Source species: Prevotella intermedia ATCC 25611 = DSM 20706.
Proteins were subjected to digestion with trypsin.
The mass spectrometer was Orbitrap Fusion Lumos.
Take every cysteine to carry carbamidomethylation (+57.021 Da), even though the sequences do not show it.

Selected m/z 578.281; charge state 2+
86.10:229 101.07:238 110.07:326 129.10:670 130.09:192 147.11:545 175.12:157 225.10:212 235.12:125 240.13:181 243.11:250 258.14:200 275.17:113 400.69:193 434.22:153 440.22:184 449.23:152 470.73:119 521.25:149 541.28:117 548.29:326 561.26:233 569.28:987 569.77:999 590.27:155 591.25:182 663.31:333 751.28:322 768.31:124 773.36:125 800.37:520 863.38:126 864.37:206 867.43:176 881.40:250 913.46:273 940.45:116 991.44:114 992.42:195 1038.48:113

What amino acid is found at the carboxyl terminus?
It is lysine (K).

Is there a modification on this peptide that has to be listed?
None to report.

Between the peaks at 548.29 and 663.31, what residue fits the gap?
Gap 115.02: aspartate (D), residue mass 115.03.

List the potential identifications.
QNLHDCLQK 99%

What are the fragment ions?
86.10 L/I immonium | 101.07 a1+ | 110.07 H immonium | 129.10 y1-H2O+ | 130.09 y1-NH3+ | 147.11 y1+ | 225.10 b2-H2O+ | 243.11 b2+ | 258.14 y2-NH3+ | 275.17 y2+ | 400.69 y6++ | 548.29 y4+ | 569.28 parent-H2O++ | 569.77 parent-NH3++ | 590.27 b5-H2O+ | 591.25 b5-NH3+ | 663.31 y5+ | 751.28 b6-NH3+ | 768.31 b6+ | 800.37 y6+ | 863.38 b7-H2O+ | 864.37 b7-NH3+ | 881.40 b7+ | 913.46 y7+ | 991.44 b8-H2O+ | 992.42 b8-NH3+

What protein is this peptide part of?
CRISPR-associated endonuclease Cas9 (cas9, A0A2M8M9S1), residues 79 to 87.

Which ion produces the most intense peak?
Peak m/z 569.77 -> parent-NH3++: the whole peptide after loss of ammonia.

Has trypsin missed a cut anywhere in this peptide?
None.